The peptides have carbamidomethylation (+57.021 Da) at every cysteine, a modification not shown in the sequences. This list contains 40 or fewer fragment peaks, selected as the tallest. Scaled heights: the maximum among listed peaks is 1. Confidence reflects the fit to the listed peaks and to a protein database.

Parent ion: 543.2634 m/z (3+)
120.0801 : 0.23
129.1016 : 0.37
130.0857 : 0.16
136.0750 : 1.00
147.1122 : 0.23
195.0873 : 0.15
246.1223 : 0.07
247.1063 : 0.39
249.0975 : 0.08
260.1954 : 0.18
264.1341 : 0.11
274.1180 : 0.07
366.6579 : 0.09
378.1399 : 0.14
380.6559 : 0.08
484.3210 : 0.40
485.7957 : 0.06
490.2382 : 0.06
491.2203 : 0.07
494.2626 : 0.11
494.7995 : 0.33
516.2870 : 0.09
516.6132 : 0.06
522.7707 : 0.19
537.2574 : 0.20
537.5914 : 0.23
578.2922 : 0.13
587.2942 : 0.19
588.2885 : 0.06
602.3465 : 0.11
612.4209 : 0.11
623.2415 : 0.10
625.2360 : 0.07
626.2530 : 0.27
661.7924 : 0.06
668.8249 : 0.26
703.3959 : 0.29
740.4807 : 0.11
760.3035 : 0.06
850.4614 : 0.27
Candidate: QYYEGHFTGEGVLK
Reliability: firm
Share of listed intensity explained: 69%
Source protein: Exportin-2 (xpo-2, Q965V4)
Protein positions: 322-335
Neutral mass: 1626.768 Da
Order not shown by the fragments: Q1-Y2, G9-V12
Assignments:
120.0801	F immonium
129.1016	y_1-18
130.0857	y_1-17
136.0750	Y immonium
147.1122	y_1
195.0873	int GH
260.1954	y_2
264.1341	a_2
274.1180	b_2-18
380.6559	b_6-18^2+
494.2626	y_9^2+
522.7707	y_10^2+
537.2574	precursor-18^3+
537.5914	precursor-18^3+ iso1
578.2922	y_11-18^2+
587.2942	y_11^2+
602.3465	y_6
623.2415	b_5-18
626.2530	b_11-18^2+
668.8249	y_12^2+
703.3959	y_7
760.3035	b_6-18
850.4614	y_8

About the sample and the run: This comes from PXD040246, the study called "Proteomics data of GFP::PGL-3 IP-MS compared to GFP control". Organism of origin: Caenorhabditis elegans. Recorded for this sample: material: embryos; treatment: heat stress (26 °C); extract: GFP-Trap immunoprecipitation. Peptides were generated by digestion with trypsin. The instrument in this experiment was Orbitrap Exploris 480; ions were fragmented by HCD.